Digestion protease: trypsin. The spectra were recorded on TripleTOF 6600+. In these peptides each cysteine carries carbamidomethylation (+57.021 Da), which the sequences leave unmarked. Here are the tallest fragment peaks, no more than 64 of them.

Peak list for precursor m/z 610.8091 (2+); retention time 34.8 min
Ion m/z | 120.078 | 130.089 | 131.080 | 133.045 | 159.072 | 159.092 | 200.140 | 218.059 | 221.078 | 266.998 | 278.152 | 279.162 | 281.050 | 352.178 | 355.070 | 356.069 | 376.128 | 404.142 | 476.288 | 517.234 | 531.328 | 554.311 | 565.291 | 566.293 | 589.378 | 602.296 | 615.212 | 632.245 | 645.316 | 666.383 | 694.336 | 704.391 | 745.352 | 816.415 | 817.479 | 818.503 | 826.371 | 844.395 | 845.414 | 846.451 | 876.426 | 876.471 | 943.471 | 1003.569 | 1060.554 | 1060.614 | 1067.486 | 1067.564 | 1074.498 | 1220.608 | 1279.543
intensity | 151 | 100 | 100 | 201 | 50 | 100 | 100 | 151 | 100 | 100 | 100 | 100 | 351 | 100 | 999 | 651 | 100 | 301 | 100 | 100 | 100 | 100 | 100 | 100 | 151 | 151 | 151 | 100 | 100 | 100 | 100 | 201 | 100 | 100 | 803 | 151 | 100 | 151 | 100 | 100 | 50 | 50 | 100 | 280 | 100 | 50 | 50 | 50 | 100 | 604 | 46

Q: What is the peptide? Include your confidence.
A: CGWLDLVVMK
Confidence in the match: near certain, 99%
Next best: nothing close

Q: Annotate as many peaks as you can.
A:
133.045 → a1
159.092 → W immonium
218.059 → b2
278.152 → y2
404.142 → b3
476.288 → y4
589.378 → y5
602.296 → p-NH3(2+)
632.245 → b5
704.391 → y6
817.479 → y7
844.395 → b7
943.471 → b8
1003.569 → y8
1074.498 → b9
1220.608 → p